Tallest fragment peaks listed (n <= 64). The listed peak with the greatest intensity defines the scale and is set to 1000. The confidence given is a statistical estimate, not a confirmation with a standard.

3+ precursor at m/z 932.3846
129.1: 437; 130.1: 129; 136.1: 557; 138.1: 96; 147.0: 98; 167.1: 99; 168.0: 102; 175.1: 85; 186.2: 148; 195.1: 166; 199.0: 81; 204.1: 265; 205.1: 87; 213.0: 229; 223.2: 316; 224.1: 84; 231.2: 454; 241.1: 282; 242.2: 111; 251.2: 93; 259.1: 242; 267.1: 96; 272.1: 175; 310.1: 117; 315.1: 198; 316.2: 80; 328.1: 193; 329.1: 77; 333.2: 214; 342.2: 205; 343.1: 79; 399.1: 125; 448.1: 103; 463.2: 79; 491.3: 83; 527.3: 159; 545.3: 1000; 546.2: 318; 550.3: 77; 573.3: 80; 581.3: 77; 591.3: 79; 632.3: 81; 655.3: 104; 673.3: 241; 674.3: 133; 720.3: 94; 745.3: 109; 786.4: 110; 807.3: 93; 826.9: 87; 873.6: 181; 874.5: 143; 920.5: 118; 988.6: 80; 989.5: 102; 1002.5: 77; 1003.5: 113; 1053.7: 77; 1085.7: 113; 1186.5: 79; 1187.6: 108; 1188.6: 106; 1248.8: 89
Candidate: unknown

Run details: Organism: Mus musculus. Spectra from Orbitrap Fusion Lumos. Fragments were measured at unit resolution, so match them within 0.5 m/z.